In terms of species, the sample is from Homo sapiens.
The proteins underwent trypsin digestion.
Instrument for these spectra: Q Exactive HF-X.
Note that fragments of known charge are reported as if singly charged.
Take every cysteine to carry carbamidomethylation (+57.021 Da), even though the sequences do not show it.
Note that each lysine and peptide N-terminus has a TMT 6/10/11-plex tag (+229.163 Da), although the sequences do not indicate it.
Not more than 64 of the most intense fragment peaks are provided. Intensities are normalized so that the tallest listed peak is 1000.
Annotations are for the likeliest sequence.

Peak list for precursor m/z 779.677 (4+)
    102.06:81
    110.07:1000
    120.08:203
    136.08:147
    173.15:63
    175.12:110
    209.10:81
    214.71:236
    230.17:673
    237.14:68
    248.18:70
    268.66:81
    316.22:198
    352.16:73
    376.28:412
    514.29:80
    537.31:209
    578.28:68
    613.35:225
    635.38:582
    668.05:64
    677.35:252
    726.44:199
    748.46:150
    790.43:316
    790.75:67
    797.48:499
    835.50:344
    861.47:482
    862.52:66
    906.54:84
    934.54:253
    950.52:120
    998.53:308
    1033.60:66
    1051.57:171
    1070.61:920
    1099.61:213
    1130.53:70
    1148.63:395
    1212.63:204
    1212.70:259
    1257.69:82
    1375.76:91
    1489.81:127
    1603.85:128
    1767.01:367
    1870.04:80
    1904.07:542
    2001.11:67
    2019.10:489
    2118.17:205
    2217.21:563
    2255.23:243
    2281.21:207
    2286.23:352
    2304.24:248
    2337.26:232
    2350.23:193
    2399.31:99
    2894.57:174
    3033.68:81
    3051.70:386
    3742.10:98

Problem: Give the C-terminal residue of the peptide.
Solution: The residue is lysine (K).

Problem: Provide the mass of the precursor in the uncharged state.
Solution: 3114.679 Da = 4 × (m/z − 1.00728).

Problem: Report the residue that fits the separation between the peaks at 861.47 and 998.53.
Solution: The spacing of 137.06 matches histidine (H), whose residue mass is 137.06.

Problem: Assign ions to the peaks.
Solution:
376.28	y1 +K
268.66	y2++ +C
635.38	y3 +V
748.46	y4 +L
835.50	y5 +S
950.52	y6 +D
1051.57	y7 +T
1767.01	y12
1904.07	y13 +H
2019.10	y14 +D
2118.17	y15 +V
2255.23	y16 +H
578.28	b3 +NM(ox)S
677.35	b4 +V
790.43	b5 +I
861.47	b6 +A
998.53	b7 +H
1212.63	b9 +VD
2281.21	b17
2001.11	y14-H2O
514.29	b3-CH4SO
613.35	b4-CH4SO
726.44	b5-CH4SO
797.48	b6-CH4SO
934.54	b7-CH4SO
1033.60	b8-CH4SO
1148.63	b9-CH4SO
2217.21	b17-CH4SO
2304.24	b18-CH4SO
2350.23	b18-H2O
316.22	a1
209.10	AH internal
237.14	HV internal
352.16	HVD internal
110.07	immonium H
230.17	intact tag

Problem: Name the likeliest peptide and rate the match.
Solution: NM(ox)SVIAHVDHGKSTLTDSLVCK, 0.99

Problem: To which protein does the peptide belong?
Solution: Elongation factor 2 (EEF2, P13639), residues 21 to 42.

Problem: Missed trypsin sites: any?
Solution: After K12; 1 in total.

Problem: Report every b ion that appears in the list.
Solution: b3, b4, b5, b6, b7, b9 and b17.

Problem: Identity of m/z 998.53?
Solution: m/z 998.53 = b7; the first 7 residues (NMSVIAH), charge 1+.